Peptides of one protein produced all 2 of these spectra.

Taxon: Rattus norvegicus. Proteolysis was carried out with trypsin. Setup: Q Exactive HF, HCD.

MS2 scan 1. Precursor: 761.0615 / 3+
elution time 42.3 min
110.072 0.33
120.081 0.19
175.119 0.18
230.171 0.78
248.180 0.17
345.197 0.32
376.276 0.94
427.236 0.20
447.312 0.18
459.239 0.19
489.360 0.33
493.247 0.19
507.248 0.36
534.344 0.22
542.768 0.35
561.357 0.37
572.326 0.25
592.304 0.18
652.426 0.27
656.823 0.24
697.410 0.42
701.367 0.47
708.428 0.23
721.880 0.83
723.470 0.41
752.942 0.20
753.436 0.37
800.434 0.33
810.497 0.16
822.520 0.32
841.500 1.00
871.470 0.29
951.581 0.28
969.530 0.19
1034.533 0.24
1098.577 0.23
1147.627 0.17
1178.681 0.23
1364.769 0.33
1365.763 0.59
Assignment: (+229.16)-VLC(+57.02)HNC(+57.02)AVEFNFGQK(+229.16)
Match confidence: 0.99
Peak annotations: y1+ 376.276, y3+ 561.357, y4+ 708.428, y6+ 969.530, y7+ 1098.577, b5++ 427.236, b6++ 507.248, b7++ 542.768, b8++ 592.304, b9++ 656.823, Imm-H 110.072, Imm-F 120.081, cleaved tag 230.171

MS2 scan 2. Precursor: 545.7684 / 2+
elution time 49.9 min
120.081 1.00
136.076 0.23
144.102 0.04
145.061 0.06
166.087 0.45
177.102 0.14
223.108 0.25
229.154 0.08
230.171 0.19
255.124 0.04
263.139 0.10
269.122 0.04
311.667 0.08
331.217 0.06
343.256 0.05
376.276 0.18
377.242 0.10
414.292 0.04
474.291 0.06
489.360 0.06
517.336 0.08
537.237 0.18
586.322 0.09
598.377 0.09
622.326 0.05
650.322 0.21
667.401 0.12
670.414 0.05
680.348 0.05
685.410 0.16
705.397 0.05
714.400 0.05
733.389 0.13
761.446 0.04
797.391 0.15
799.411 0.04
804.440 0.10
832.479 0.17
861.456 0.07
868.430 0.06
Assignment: (+229.16)-M(+15.99)C(+57.02)LFAGF
Match confidence: 0.99
Peak annotations: y1+ 166.087, y2+ 223.108, b2+ 537.237, b3+ 650.322, b4+ 797.391, b5+ 868.430, b3-CH4SO+ 586.322, b4-CH4SO+ 733.389, b6-CH4SO+ 861.456, a3+ 622.326, Imm-F 120.081, cleaved tag 230.171

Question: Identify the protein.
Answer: Heterogeneous nuclear ribonucleoprotein U (Hnrnpu, Q6IMY8).

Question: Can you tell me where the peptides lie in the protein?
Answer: VLCHNCAVEFNFGQK (422-436), MCLFAGF (567-573).

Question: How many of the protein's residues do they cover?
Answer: 22 out of 798 residues (3%).